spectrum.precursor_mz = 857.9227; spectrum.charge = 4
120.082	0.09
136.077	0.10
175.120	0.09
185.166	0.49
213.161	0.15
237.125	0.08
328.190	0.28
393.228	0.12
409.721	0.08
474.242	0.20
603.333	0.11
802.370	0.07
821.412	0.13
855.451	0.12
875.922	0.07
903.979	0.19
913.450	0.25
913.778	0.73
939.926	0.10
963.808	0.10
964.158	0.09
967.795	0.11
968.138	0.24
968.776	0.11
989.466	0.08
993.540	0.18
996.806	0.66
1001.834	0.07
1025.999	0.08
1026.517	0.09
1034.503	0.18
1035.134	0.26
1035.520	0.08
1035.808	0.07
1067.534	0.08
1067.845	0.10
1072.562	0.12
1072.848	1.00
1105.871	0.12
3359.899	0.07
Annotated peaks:
| m/z | ion |
|---|---|
| 175.12 | y1 |
| 393.23 | y3 |
| 409.72 | y7++ |
| 474.24 | y8++ |
| 939.93 | y15++ |
| 989.47 | y16++ |
| 913.45 | y23+++ |
| 967.80 | y24+++ |
| 996.81 | y25+++ |
| 1034.50 | y26+++ |
| 1072.85 | y27+++ |
| 1105.87 | y28+++ |
| 213.16 | b2 |
| 328.19 | b3 |
| 185.17 | a2 |
| 120.08 | F immonium |
| 136.08 | Y immonium |
| 913.78 | y23+++ 13C |
Best match: LVDLSYPLHRDAAVEFYTFEDEPGRDAFR, very likely, 90%
Mods: none | Elemental formula: C156H226N40O48 | Error: +4.2 ppm | Protein: Threonine--tRNA ligase (thrS, A0A1M6F7E6) | Residues the ladder does not order: P7-A13, E15-D21, P23-D26, A27-F28

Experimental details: Organism(s): Desulfofundulus sp. TPOSR. Peptides were generated by digestion with trypsin. Measured on Orbitrap Exploris 480 (HCD).